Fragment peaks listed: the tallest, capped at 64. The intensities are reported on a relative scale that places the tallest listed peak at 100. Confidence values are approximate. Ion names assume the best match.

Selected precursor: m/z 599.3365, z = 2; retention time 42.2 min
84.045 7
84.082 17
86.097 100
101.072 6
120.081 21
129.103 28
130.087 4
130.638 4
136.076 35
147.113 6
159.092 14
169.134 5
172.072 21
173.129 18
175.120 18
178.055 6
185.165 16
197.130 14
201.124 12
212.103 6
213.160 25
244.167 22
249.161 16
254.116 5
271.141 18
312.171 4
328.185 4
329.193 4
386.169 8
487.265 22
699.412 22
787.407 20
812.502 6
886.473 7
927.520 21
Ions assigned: y1 at 175.120; y3 at 329.193; y5 at 487.265; y7 at 699.412; y8 at 812.502; y9 at 927.520; b2 at 172.072; b3 at 271.141; b4 at 386.169; y3-NH3 at 312.171; b3-NH3 at 254.116; IV-CO internal at 185.165; IV internal at 213.160; VDI internal at 328.185; imm(L/I) at 86.097
Suggested sequence: NGVDIVIGTPGR
Match confidence: very high, 99%
Chemical formula: C51H88N16O17; Theoretical neutral mass: 1196.6513 Da; Precursor error: +5.9 ppm; Explained intensity: 52%; Protein match: RNA helicase (DDB_G0281925, Q54T87); Residues: 233-244; Species: Dictyostelium discoideum

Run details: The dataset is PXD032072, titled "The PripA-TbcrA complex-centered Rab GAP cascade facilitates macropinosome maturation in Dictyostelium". Species: Dictyostelium discoideum. The study identifies the PripA-TbcrA complex acting as a Rab GAP cascade during macropinosome maturation in Dictyostelium. Proteins bound to PripA-GFP were pulled down with anti-GFP beads, separated by SDS-PAGE, and each lane was cut into three slices for LC-MS/MS. Peptides were generated by digestion with trypsin. The instrument was Q Exactive, and the fragmentation method was HCD.